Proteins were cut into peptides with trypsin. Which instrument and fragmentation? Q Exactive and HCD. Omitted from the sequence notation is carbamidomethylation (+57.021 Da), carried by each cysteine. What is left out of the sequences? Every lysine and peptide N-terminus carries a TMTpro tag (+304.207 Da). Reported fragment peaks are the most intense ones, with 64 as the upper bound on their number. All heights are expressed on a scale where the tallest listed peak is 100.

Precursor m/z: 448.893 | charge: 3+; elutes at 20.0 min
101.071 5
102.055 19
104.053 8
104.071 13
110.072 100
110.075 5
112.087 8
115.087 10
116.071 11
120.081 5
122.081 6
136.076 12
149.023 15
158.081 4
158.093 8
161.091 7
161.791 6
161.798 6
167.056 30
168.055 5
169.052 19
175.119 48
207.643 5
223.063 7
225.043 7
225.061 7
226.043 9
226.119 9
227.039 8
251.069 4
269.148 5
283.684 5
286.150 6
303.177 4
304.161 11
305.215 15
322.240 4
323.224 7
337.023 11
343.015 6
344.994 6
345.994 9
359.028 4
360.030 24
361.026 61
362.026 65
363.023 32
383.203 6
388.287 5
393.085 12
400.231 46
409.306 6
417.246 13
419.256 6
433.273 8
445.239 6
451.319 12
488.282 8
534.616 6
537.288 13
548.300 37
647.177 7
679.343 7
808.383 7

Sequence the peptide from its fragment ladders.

The 3+ precursor at m/z 448.893 corresponds to a neutral mass of 1343.657 Da.

For the y series, read from the C-terminus and start from water plus a proton (19.018):
y1 175.119: +156.101 = R
y2 303.177: +128.058 = Q
y3 400.231: +97.054 = P
y4 537.288: +137.057 = H
The whole peptide (MH+) lies 807.38 above the last y ion, matching residues left unassigned

b ions read from the N-terminal end; the starting point is a proton (1.007):
b1 433.273: +432.266 = Q with the terminal +304.21
b2 548.300: +115.027 = D
b3 679.343: +131.043 = M
b4 808.383: +129.040 = E

The spectrum is assigned to QDMEHPQR, calculated mass 1343.658 Da.

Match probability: 99%
Peak annotations: 101.071 (imm(Q)), 102.055 (imm(E)), 104.053 (imm(M)), 110.072 (imm(H)), 112.087 (imm(R-NH3)), 158.093 (y1-NH3), 175.119 (y1), 269.148 (y4++), 286.150 (y2-NH3), 303.177 (y2), 305.215 (intact tag), 383.203 (y3-NH3), 400.231 (y3), 433.273 (b1), 537.288 (y4), 548.300 (b2), 679.343 (b3), 808.383 (b4)